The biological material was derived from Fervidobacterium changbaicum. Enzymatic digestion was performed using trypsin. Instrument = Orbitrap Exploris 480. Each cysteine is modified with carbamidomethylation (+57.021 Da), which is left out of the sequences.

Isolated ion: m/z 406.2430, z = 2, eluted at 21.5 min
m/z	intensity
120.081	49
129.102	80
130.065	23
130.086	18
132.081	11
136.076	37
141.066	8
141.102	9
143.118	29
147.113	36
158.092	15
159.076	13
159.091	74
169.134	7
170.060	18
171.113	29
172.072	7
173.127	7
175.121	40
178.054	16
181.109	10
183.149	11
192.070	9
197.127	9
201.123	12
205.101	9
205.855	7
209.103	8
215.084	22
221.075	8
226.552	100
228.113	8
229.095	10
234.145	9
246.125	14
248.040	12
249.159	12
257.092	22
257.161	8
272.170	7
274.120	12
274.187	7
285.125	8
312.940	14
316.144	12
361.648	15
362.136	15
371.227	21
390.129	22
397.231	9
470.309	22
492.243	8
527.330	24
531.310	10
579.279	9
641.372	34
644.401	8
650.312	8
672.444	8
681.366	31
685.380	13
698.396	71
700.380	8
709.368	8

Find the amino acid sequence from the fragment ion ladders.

At charge 2+, a precursor m/z of 406.2430 gives a neutral mass of 810.471 Da.

y series from the C-terminal end, starting value H2O + H+ (19.018):
y1 175.121: +156.103 = R
y2 274.187: +99.066 = V
y4 470.309: +196.122 = possibly P + V (order not shown)
y5 527.330: +57.021 = G
y6 641.372: +114.042 = N
y7 698.396: +57.024 = G
Subtract the last y ion from the whole peptide (MH+): 113.08 = L/I

Putting the steps together: LGNG<gap 196.122>VR. This is not a full sequence. Each L may be isoleucine.

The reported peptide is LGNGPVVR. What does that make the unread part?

The gap of 196.122 is PV, calculated 196.121.
The peptide's calculated mass is 810.471 Da.

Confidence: high, 99%
Peak annotations: 175.121 [y1], 274.187 [y2], 470.309 [y4], 527.330 [y5], 641.372 [y6], 698.396 [y7], 171.113 [b2], 158.092 [y1-17], 681.366 [y7-17], 143.118 [a2], 257.161 [a3], 229.095 [internal-GNG]